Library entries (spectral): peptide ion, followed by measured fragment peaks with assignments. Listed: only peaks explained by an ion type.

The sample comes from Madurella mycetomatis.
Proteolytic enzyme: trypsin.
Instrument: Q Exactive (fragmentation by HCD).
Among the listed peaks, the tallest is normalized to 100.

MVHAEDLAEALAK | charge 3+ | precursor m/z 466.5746
147.113 98 y1
200.140 22 y2-H2O
201.122 31 y2-NH3
203.121 15 a2
218.150 87 y2
272.123 73 int. AEA
296.162 16 int. LAE-H2O
314.171 26 int. LAE
320.136 21 int. HAE-H2O
331.232 38 y3
338.147 19 int. HAE
368.176 92 b3
385.209 19 int. LAEA
402.271 41 y4
439.212 29 b4
453.170 96 int. HAED
531.311 36 y5
602.354 37 y6
683.285 100 b6
Confidence: 99%

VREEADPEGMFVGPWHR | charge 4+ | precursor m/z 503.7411
159.092 12 imm W
161.074 5 int. GM-CO
175.119 41 y1
187.072 9 int. AD
189.070 5 int. GM
199.108 18 y4^3
227.103 17 int. PE
239.150 24 b2-NH3
256.177 8 b2
284.123 27 int. ADP
295.152 10 y2-NH3
298.159 9 y4^2
312.179 21 y2
326.669 9 y5^2
336.140 5 int. GMF
357.225 5 a3
368.193 6 b3-NH3
385.219 6 b3
415.162 7 int. PEGM
481.228 5 y3-NH3
486.271 20 a4
498.254 20 y3
514.263 53 b4
557.307 12 a5
562.234 6 int. PEGMF
578.286 7 y4-NH3
585.299 26 b5
595.311 32 y4
635.306 11 y5-NH3
652.332 100 y5
682.315 10 b6-H2O
700.326 89 b6
751.405 34 y6
898.465 20 y7
1086.528 12 y9
1215.586 8 y10
Confidence: 99%

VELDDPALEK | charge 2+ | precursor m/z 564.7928
147.113 16 y1
201.123 92 a2
229.118 53 b2
258.145 21 y2-H2O
276.156 20 y2
282.181 19 int. PAL
284.124 12 int. DPA
328.113 6 int. DDP
344.145 8 int. LDD
389.237 19 y3
397.209 6 int. DPAL
399.150 13 int. DDPA
411.225 20 int. PALE
460.275 11 y4
539.319 6 y5-H2O
557.330 100 y5
672.357 11 y6
787.379 15 y7
900.457 21 y8
1029.507 7 y9
Confidence: 99%

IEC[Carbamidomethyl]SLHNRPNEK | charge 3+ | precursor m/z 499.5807
147.113 7 y1
212.103 16 int. PN
215.139 81 a2
220.076 15 int. C[Carbamidomethyl]S-CO
223.156 7 int. LH-CO
243.133 15 b2
248.070 20 int. C[Carbamidomethyl]S
251.151 15 int. LH
252.109 9 int. HN
258.144 13 y2-H2O
271.150 12 int. NR
272.070 15 int. EC[Carbamidomethyl]-H2O
290.080 14 int. EC[Carbamidomethyl]
341.146 10 int. PNE
359.103 30 int. EC[Carbamidomethyl]S-H2O
377.110 12 int. EC[Carbamidomethyl]S
390.195 7 y3
408.211 13 int. HNR
447.730 42 y7^2
470.222 19 y4-NH3
487.253 37 y4
547.787 13 y9^2
619.295 25 y10-NH3^2
627.807 18 y10^2
643.353 22 y5
683.812 8 y11-NH3^2
740.365 43 y6-NH3
757.397 100 y6
894.454 95 y7
1007.540 19 y8
1094.572 31 y9
Confidence: 99%